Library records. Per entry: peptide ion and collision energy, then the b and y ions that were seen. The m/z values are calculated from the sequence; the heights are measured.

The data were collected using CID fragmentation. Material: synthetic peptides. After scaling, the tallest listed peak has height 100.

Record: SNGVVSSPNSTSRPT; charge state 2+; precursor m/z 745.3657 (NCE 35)
217.118|4 [y2]
259.104|5 [b3]
358.172|12 [b4]
373.219|4 [y3]
430.217|3 [y8++]
457.241|14 [b5]
460.251|10 [y4]
473.733|1 [y9++]
517.249|2 [y10++]
544.273|7 [b6]
561.299|11 [y5]
566.783|7 [y11++]
616.318|4 [y12++]
631.305|14 [b7]
637.310|7 [b13++]
644.828|9 [y13++]
648.331|7 [y6]
685.837|9 [b14++]
701.850|2 [y14++]
728.357|9 [b8]
762.374|2 [y7]
842.400|5 [b9]
859.427|100 [y8]
929.432|6 [b10]
946.459|47 [y9]
1030.480|3 [b11]
1033.491|100 [y10]
1117.512|3 [b12]
1132.559|63 [y11]
1231.628|1 [y12]
1273.613|22 [b13]
1288.649|1 [y13]

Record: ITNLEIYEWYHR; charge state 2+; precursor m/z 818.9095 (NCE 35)
312.178|11 [y2]
329.182|7 [b3]
442.266|6 [b4]
475.241|23 [y3]
477.217|1 [y6++]
533.759|1 [y7++]
571.309|18 [b5]
598.280|2 [y8++]
654.822|5 [y9++]
661.320|42 [y4]
684.393|9 [b6]
711.844|39 [y10++]
762.367|34 [y11++]
790.363|51 [y5]
847.456|3 [b7]
953.426|100 [y6]
976.499|7 [b8]
1066.510|70 [y7]
1162.578|5 [b9]
1195.553|56 [y8]
1308.637|14 [y9]
1325.641|5 [b10]
1422.680|7 [y10]
1462.700|14 [b11]
1523.728|1 [y11]

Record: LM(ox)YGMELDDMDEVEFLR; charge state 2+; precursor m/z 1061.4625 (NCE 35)
424.190|8 [b3]
435.271|47 [y3]
481.212|8 [b4]
564.314|88 [y4]
577.263|4 [y9++]
612.252|15 [b5]
634.777|3 [y10++]
663.382|44 [y5]
691.319|3 [y11++]
741.295|21 [b6]
792.425|44 [y6]
821.360|9 [y13++]
854.379|29 [b7]
907.452|56 [y7]
931.403|100 [y15++]
969.406|34 [b8]
1004.920|21 [y16++]
1038.492|40 [y8]
1084.433|9 [b9]
1153.519|55 [y9]
1215.473|11 [b10]
1268.546|99 [y10]
1330.500|17 [b11]
1381.630|85 [y11]
1459.543|13 [b12]
1510.673|46 [y12]
1558.611|34 [b13]
1641.714|11 [y13]
1687.654|24 [b14]
1698.735|20 [y14]
1834.722|6 [b15]
1861.798|28 [y15]
1947.806|22 [b16]

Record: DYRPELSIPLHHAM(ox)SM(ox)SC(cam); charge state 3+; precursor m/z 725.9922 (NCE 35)
218.103|1 [b3++]
266.081|22 [y2]
279.098|1 [b2]
331.151|3 [b5++]
413.116|5 [y3]
428.143|3 [y7++]
431.209|7 [b7++]
435.199|6 [b3]
487.751|4 [b8++]
496.673|2 [y8++]
500.148|13 [y4]
532.251|4 [b4]
536.277|7 [b9++]
553.215|4 [y9++]
592.819|13 [b10++]
601.741|69 [y10++]
647.183|15 [y5]
658.283|17 [y11++]
661.294|47 [b5]
661.349|47 [b11++]
701.799|15 [y12++]
729.878|6 [b12++]
758.341|11 [y13++]
765.397|16 [b13++]
774.378|11 [b6]
838.914|98 [b14++]
855.279|17 [y7]
861.410|34 [b7]
871.389|7 [y15++]
882.430|24 [b15++]
949.440|8 [y16++]
955.948|100 [b16++]
974.494|88 [b8]
992.338|12 [y8]
999.464|91 [b17++]
1071.547|3 [b9]
1105.422|5 [y9]
1184.631|13 [b10]
1202.475|29 [y10]
1315.559|1 [y11]
1321.690|7 [b11]
1458.749|1 [b12]
1529.786|1 [b13]
1644.718|1 [y14]

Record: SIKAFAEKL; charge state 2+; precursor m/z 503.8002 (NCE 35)
201.123|11 [b2]
260.197|18 [y2]
274.166|1 [b5++]
304.176|1 [y5++]
309.684|1 [b6++]
329.218|7 [b3]
374.205|1 [b7++]
389.239|5 [y3]
400.255|20 [b4]
403.742|100 [y7++]
438.253|10 [b8++]
460.277|20 [y4]
460.284|20 [y8++]
547.324|36 [b5]
607.345|29 [y5]
618.361|14 [b6]
678.382|57 [y6]
747.404|57 [b7]
806.477|47 [y7]
875.499|13 [b8]

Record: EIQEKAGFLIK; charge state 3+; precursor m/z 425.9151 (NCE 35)
147.113|4 [y1]
187.144|4 [y3++]
243.134|3 [b2]
260.197|19 [y2]
260.678|19 [y4++]
289.189|19 [y5++]
324.708|11 [y6++]
350.187|2 [b6++]
371.193|5 [b3]
373.281|25 [y3]
378.698|2 [b7++]
388.755|49 [y7++]
452.232|2 [b8++]
453.276|100 [y8++]
500.235|12 [b4]
508.774|50 [b9++]
517.306|63 [y9++]
520.349|22 [y4]
565.316|3 [b10++]
573.848|8 [y10++]
577.371|65 [y5]
628.330|1 [b5]
648.408|8 [y6]
699.367|1 [b6]
905.545|1 [y8]
1016.541|1 [b9]